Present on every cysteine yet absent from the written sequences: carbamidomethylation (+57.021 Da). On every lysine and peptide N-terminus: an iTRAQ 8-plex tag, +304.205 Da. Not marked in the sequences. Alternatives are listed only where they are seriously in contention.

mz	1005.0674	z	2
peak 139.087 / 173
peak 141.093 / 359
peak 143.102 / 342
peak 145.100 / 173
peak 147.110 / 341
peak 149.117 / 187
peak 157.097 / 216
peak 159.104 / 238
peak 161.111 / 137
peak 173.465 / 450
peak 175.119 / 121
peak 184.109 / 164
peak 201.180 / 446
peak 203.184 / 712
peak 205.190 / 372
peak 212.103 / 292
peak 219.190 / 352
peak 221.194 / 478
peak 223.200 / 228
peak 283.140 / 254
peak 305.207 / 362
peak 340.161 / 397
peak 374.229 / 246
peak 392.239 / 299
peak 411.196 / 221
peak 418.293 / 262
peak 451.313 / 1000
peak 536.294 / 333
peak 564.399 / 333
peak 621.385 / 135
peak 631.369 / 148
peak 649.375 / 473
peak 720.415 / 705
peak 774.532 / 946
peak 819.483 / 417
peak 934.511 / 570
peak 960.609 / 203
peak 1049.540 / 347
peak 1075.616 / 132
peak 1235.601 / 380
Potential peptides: {"SGSLAVDN(+0.98)ADPILK": "high"}
Molecular formula: C74[13C]14H149N21[15N]2O29
Calculated monoisotopic mass: 2008.1302 Da
Precursor error: -4.9 ppm
Cleavages seen: 10 of 13
Neutral mass: 2008.120 Da
Identified fragments:
451.313: y1
564.399: y2
774.532: y4
960.609: y6
1075.616: y7
392.239: b1
536.294: b3
649.375: b4
720.415: b5
819.483: b6
934.511: b7
1049.540: b8
1235.601: b10
631.369: b4-H2O
621.385: a4

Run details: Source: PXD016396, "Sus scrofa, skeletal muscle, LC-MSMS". Species: Sus scrofa domesticus. Conditions of this sample: run type: fraction series; strain: Duroc x Landrace x Large White crossbred; material: longissimus dorsi skeletal muscle; multiplexed diets: control (1.31% lysine), lysine deficiency (0.83% lysine), lysine rescue, pooled reference; fraction: 8. Digestion protease: trypsin. For these measurements the instrument was Orbitrap Fusion and fragmentation was done by HCD.